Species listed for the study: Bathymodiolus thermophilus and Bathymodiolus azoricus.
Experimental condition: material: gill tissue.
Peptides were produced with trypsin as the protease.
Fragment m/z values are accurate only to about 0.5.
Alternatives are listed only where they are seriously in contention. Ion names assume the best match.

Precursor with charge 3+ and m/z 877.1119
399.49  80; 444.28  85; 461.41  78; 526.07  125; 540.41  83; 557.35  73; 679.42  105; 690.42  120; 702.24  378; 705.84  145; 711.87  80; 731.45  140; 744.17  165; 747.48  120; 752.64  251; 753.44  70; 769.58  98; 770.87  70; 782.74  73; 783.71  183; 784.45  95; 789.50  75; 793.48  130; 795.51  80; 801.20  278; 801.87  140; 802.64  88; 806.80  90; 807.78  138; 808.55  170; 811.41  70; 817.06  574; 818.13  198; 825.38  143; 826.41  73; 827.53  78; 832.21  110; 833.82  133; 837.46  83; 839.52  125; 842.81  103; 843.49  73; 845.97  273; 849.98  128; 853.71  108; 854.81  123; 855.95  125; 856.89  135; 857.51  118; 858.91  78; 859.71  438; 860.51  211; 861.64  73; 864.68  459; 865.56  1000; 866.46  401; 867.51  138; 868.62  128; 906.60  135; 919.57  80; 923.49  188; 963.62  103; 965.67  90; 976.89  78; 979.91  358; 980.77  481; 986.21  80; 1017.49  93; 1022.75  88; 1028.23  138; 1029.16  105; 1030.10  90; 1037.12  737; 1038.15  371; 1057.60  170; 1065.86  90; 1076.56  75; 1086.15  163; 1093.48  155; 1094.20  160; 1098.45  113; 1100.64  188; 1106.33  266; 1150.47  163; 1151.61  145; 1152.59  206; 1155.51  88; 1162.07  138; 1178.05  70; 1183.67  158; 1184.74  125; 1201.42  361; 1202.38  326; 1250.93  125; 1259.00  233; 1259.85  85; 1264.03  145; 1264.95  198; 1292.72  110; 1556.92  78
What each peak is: 461.41: y5, 679.42: y7 +AF, 793.48: y8 +N, 963.62: y10 +VA, 702.24: y14^2, 752.64: y15^2 +T, 817.06: y16^2 +E, 979.91: y19^2 +NVI, 1037.12: y20^2 +N, 1093.48: y21^2 +L, 1150.47: y22^2 +N, 1201.42: y23^2 +T, 1259.00: y24^2 +D, 557.35: b5, 783.71: b14^2, 444.28: b4 or y5-NH3, 864.68: y9 or y17-H2O^2
Suggested sequence: IDTNLNNVIETHNSTVANAFGLSGK - confident, 99%
PTMs: none
Chemical formula: C112H181N33O40
Monoisotopic mass: 2628.3144 Da
Cleavages seen: 14 of 24
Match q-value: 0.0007
Stretches of unproven order: N7-I9, H12-S14, V16-A17, A19-F20, G21-K25